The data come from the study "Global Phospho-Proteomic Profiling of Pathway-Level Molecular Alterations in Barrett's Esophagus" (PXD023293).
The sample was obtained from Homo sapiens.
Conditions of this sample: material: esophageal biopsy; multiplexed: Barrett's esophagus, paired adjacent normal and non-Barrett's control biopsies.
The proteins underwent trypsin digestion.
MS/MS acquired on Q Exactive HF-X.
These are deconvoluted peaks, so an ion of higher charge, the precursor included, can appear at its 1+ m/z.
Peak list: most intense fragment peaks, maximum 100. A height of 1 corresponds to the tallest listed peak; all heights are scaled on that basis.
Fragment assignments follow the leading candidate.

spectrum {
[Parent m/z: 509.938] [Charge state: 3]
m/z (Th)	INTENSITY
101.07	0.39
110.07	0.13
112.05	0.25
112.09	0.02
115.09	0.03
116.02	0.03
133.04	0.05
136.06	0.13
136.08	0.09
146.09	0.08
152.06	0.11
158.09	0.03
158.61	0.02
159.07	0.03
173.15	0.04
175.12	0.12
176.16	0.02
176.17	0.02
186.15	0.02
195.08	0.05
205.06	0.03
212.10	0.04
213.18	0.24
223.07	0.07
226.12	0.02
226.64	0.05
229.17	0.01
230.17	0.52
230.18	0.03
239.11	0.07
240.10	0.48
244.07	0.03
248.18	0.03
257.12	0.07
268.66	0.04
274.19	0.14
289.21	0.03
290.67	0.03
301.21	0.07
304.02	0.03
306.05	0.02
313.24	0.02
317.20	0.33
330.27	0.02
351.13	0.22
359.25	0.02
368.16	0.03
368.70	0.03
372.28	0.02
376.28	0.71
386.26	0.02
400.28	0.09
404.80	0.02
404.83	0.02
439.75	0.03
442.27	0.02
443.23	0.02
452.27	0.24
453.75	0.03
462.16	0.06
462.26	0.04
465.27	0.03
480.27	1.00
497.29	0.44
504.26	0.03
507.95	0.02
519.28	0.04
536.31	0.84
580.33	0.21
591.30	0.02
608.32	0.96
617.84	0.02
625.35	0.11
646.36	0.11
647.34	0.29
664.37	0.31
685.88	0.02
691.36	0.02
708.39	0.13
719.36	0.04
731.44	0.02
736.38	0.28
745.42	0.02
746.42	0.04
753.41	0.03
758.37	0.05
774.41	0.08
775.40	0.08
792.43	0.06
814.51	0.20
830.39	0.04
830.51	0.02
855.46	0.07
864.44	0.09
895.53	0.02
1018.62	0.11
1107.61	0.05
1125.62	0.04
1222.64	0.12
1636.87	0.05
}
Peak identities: 101.07: immonium Q | 133.04: immonium C(cam) | 136.08: immonium Y | 230.17: whole tag | 257.12: internal QQ | 268.66: y2^2+ | 289.21: a1 | 317.20: b1 | 359.25: y1-17 | 376.28: y1 | 452.27: a2 | 462.26: b2-18 | 480.27: b2 | 504.26: p-17^3+ | 519.28: y2-17 | 536.31: y2 | 580.33: a3 | 591.30: b3-17 | 608.32: b3 | 646.36: y3-18 | 647.34: y3-17 | 664.37: y3 | 708.39: a4 | 719.36: b4-17 | 736.38: b4 | 774.41: y4-18 | 775.40: y4-17 | 792.43: y4 | 864.44: b5
Suggested sequence: (tmt)-SYQQQQC(cam)K(tmt) (very high)
Molecular formula: C59[13C]8H108N16[15N]2O20S
Observed mass: 1526.792 Da
Order taken from the database: none